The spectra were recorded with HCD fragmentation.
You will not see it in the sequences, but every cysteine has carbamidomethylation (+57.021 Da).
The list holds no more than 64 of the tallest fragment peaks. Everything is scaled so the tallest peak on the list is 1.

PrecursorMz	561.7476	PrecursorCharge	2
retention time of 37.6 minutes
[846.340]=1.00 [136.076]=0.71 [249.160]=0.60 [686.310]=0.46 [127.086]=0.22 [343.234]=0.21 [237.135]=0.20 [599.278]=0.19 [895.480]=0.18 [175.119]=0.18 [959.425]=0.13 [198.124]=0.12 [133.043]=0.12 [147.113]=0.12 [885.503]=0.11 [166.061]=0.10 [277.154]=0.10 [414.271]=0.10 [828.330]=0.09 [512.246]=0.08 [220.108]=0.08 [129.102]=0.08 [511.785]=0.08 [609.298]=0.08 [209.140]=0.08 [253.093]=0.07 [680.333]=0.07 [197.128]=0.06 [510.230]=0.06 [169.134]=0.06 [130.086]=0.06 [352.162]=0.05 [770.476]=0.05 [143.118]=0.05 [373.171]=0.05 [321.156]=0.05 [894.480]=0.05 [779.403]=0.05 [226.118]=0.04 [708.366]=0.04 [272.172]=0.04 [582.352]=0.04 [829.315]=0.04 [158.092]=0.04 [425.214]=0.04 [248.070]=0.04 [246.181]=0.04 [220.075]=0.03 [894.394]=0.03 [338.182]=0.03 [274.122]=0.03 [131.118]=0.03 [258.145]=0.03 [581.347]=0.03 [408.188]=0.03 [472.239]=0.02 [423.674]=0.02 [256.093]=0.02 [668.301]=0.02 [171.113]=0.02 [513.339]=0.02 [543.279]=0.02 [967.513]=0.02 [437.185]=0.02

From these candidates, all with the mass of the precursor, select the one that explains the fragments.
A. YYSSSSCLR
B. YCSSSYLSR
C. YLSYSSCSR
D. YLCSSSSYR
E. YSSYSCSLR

YLCSSSSYR, listed as D. Number of matched b and y ions: 2 for A, 2 for B, 5 for C, 11 for D and 2 for E.

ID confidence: firm
Matched peaks: 133.043: Imm-C(cam) | 136.076: Imm-Y | 158.092: y1-17 | 175.119: y1 | 220.075: CS-28 internal | 248.070: CS internal | 249.160: a2 | 274.122: LC internal | 277.154: b2 | 321.156: y2-17 | 338.182: y2 | 408.188: y3-17 | 423.674: y7^2 | 425.214: y3 | 437.185: b3 | 512.246: y4 | 599.278: y5 | 668.301: y6-18 | 686.310: y6 | 828.330: y7-18 | 829.315: y7-17 | 846.340: y7 | 959.425: y8